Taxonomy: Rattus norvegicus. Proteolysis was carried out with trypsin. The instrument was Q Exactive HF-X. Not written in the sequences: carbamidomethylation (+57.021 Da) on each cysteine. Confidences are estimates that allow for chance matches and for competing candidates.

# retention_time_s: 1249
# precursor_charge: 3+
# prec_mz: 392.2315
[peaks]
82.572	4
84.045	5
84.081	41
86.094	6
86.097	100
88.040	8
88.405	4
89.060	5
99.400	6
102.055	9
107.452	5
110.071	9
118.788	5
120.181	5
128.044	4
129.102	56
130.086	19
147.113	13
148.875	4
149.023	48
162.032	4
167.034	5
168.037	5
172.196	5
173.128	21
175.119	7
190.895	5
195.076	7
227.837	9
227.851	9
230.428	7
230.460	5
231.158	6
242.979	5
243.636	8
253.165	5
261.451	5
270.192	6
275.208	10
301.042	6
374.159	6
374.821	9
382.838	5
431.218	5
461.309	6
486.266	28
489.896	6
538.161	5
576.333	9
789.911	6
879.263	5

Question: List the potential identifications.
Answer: LRSEIDSVKK (secure, 99%)

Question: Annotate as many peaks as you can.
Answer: 147.11 = y1, 275.21 = y2, 461.31 = y4, 231.16 = y4²⁺, 576.33 = y5, 270.19 = b2, 486.27 = b4, 243.64 = b4²⁺, 129.10 = y1-H2O, 130.09 = y1-NH3, 253.17 = b2-NH3, 84.05 = immonium E-H2O, 84.08 = immonium K-NH3, 86.10 = immonium L/I, 88.04 = immonium D, 102.06 = immonium E

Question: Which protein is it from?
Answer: Keratin, type II cytoskeletal 1 (Krt1, Q6IMF3), residues 407 to 416; it is shared, with other genes numbering 1.

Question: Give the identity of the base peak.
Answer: m/z 86.097 corresponds to immonium L/I, i.e. the immonium ion of leucine or isoleucine.

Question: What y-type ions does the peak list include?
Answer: y1, y2, y4 and y5.

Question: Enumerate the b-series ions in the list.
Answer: b2 and b4.